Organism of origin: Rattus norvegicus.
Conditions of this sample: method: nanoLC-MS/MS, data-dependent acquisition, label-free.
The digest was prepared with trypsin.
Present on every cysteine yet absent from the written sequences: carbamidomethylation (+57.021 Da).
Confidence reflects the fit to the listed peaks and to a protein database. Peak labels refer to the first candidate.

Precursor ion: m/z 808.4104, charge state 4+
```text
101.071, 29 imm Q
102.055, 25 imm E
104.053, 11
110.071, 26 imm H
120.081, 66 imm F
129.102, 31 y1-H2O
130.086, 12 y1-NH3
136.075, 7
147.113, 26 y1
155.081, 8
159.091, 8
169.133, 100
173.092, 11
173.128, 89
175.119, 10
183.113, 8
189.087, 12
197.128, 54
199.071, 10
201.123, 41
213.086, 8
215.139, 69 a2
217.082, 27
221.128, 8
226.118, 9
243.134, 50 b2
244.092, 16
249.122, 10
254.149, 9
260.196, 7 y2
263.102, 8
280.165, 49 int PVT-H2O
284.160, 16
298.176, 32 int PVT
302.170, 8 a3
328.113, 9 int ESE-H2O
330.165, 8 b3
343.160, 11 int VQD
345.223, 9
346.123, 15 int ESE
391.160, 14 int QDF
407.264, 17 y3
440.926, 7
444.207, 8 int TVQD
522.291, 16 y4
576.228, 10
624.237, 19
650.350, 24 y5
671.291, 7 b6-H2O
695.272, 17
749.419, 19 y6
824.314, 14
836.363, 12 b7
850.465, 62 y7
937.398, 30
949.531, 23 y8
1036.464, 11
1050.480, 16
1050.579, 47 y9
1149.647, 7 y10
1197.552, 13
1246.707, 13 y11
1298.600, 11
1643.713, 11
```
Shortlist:
1) LESEETFILEAHDAQGDVPVTVTVQDFLK - secure
PTMs: none | Molecular formula: C144H224N34O50 | Calculated mass: 3229.6031 Da | Precursor error: +2.9 ppm | Bond coverage: 14 of 28 | Neutral mass: 3229.612 Da | Residues whose order the peaks leave open: L1-E2, E4-F7, I8-V18